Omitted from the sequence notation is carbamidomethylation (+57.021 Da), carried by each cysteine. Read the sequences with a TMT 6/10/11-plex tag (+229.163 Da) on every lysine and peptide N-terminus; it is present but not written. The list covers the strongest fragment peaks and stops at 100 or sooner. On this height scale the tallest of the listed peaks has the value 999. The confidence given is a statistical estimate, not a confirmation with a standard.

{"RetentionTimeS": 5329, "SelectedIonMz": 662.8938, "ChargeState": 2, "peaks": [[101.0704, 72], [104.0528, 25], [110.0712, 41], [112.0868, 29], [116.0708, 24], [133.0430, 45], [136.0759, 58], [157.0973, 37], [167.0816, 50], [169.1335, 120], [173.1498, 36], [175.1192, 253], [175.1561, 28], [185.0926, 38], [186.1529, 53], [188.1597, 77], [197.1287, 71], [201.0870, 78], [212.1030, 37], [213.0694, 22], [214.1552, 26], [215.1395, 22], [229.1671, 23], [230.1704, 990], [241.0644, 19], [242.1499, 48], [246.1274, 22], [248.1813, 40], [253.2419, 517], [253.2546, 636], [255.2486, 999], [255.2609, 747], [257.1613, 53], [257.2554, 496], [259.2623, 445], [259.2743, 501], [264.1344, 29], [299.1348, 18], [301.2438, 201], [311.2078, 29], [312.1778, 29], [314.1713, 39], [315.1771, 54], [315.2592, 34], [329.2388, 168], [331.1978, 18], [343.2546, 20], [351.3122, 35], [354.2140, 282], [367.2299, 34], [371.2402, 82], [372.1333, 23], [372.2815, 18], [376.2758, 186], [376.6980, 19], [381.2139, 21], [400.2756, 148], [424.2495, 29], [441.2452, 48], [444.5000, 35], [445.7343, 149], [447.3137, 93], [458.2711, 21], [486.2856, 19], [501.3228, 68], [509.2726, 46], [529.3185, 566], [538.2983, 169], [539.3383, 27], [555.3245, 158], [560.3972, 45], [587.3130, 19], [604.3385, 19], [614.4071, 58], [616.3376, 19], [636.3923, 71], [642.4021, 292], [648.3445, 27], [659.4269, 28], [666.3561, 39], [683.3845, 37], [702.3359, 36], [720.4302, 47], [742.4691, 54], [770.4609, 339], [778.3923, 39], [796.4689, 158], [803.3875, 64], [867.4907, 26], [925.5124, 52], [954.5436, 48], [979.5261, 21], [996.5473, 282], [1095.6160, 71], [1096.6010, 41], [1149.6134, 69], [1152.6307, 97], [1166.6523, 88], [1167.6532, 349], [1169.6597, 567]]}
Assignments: immonium Q at 101.0704, immonium R-17 at 112.0868, y1 at 175.1192, cleaved tag at 230.1704, y2-17 at 257.1613, a1 at 301.2438, int(AEL) at 314.1713, b1 at 329.2388, y3-17 at 354.2140, y3 at 371.2402, a2 at 372.2815, int(PSPV) at 381.2139, b2 at 400.2756, y4-17 at 441.2452, y4 at 458.2711, a3 at 501.3228, b3 at 529.3185, y5-17 at 538.2983, y5 at 555.3245, a4 at 614.4071, b4 at 642.4021, y6-17 at 666.3561, y6 at 683.3845, a5 at 742.4691, b5 at 770.4609, y7 at 796.4689, y8 at 925.5124, b7 at 954.5436, y9-17 at 979.5261, y9 at 996.5473
Match: VAELQPSPVR
Confidence in the match: 99%
Mods: only the fixed ones
Chemical formula: C56[13C]4H102N15[15N]O17
Calculated monoisotopic mass: 1323.7713 Da
Precursor mass error: +1.3 ppm
Matched intensity: 37%
Bonds covered: 8 of 9
Neutral mass: 1323.773 Da

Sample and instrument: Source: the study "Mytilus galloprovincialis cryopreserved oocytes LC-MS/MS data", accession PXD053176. Derived from Mytilus galloprovincialis. Recorded for this sample: material: oocytes; multiplexed conditions: seawater control, DMSO 1.5 M, ethylene glycol 1.5 M, each cryoprotectant with flash freezing or monitored slow freezing; fraction: 4. Peptides were produced with trypsin as the protease. Run on LTQ Orbitrap Elite.